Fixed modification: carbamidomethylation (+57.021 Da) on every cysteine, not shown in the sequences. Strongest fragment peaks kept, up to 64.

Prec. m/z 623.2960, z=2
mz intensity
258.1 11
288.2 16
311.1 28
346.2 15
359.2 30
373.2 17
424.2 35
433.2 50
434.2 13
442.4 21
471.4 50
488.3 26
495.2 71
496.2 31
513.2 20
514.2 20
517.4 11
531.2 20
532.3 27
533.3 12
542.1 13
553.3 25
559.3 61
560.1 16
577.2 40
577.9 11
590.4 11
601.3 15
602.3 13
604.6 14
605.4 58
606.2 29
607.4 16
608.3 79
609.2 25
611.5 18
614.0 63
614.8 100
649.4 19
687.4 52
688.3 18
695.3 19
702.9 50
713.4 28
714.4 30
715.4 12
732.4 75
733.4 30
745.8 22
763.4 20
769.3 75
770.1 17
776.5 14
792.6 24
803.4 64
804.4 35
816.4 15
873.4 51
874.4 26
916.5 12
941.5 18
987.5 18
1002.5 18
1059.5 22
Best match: WGEGEQAEALR, near certain, 99%
Formula: C53H80N16O19 | Precursor mass error: -0.9 ppm | Bonds covered: 9 of 10 | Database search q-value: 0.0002 | From protein: Uncharacterized protein (CHLRE_17g743597v5, A0A2K3CRX4) | Protein positions: 392-402 | Organism: Chlamydomonas reinhardtii | Observed mass: 1244.577 Da | Stretches of unproven order: L10-R11
Matched peaks:
| m/z | ion |
|---|---|
| 614.0 | p-H2O(2+) |
| 559.3 | y5 |
| 687.4 | y6 |
| 873.4 | y8 |
| 359.2 | y3 |
| 874.4 | y8 13C |
| 488.3 | y4 |
| 1059.5 | y10 |
| 531.2 | a5 |
| 1002.5 | y9 |
| 688.3 | y6 13C |
| 373.2 | b3 |
| 560.1 | y5 13C |
| 288.2 | y2 |
| 816.4 | y7 |

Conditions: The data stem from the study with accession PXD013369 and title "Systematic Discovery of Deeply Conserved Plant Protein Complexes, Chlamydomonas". The sample was taken from Chlamydomonas reinhardtii. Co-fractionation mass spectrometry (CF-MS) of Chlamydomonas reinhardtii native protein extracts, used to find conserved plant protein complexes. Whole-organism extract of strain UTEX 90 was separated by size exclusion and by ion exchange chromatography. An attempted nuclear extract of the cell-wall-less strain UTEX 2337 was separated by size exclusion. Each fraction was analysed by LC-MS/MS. Recorded for this sample: run type: fraction series; strain: UTEX 2337 (cell wall-less); material: whole cells; extract: nuclear extract (CelLytic PN kit); method: size exclusion fractionation (BioSep-SEC-s4000), Orbitrap Fusion; fraction: 14. Protease used: trypsin. Fragment m/z values are accurate only to about 0.5.